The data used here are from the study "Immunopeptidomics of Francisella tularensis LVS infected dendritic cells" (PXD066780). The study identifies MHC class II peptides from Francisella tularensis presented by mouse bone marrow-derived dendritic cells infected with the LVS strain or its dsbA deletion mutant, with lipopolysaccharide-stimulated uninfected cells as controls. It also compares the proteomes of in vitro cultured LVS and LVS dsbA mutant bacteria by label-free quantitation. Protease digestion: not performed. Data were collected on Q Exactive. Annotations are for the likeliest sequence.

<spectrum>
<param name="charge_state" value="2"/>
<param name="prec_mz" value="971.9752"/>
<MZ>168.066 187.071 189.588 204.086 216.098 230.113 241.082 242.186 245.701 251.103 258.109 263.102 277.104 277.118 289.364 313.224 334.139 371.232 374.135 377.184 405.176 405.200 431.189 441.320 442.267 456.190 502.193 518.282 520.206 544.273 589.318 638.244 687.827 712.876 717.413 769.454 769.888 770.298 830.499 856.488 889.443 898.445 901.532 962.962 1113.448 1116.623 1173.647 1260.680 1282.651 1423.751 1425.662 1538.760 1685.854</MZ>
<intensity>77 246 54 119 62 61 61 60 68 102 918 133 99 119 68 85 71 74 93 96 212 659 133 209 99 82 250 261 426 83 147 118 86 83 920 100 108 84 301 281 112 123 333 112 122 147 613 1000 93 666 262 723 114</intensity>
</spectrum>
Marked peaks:
y2 277.104
y3 405.200
y4 518.282
y5 589.318
y6 717.413
y7 830.499
y8 901.532
y10 1116.623
y11 1173.647
y12 1260.680
y13 1423.751
y15 1685.854
b3 258.109
b4 405.176
b5 520.206
b7 770.298
b11 1113.448
b14 1425.662
b15 1538.760
b17(2+) 898.445
b5-H2O 502.193
b17-H2O(2+) 889.443
a3 230.113
a4 377.184
prec-H2O(2+) 962.962
int. GE 187.071
int. SQ 216.098
int. IK 242.186
int. YS 251.103
int. FD 263.102
int. EF 277.118
int. AIK 313.224
int. GEF 334.139
int. LKE 371.232
int. KALK 441.320
int. ALKE 442.267
Suggested sequence: AGEFDYSGSQAIKALKEE (99%)
Calculated mass: 1941.9320 Da | Share of listed intensity explained: 85% | Protein match: Multifunctional protein CAD (Cad, B2RQC6) | Residues: 409-426 | Order not fixed by the main ion series: A1-E3, S9-Q10